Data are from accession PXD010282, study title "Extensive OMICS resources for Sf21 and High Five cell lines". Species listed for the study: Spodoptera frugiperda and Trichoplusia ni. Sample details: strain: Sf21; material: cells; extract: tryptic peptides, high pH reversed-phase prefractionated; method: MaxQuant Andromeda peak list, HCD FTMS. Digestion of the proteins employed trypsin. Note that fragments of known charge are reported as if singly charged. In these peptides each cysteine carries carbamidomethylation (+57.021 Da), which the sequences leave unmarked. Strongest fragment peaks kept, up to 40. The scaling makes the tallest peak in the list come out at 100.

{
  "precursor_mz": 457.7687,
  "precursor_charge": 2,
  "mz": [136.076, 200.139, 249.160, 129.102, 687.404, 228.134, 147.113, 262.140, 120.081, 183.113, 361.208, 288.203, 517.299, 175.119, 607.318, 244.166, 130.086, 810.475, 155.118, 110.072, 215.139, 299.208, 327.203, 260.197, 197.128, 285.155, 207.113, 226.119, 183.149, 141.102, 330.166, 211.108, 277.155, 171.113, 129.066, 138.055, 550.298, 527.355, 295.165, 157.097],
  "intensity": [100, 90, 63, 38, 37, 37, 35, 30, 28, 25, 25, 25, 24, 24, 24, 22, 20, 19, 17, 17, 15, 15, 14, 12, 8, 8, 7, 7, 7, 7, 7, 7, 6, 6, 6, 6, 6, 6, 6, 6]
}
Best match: NLGIGVVDK
Certainty: very strong
Lower-ranked matches: -
Calculated monoisotopic mass: 913.5233 Da | Intensity explained: 42% | Protein: Protein anon-37Cs isoform X2 (LOC118281121, A0A9R0DJV7) | Location: 302-310 | Species: Spodoptera frugiperda | Observed mass: 913.523 Da | Order not fixed by the main ion series: N1-L2, G5-V6
Identified fragments: y1-H2O 129.10, y1-NH3 130.09, y1 147.11, a2 200.14, b2-NH3 211.11, b2 228.13, y2 262.14, b3 285.16, internal-GIGV 327.20, y3 361.21, y5 517.30, y7 687.40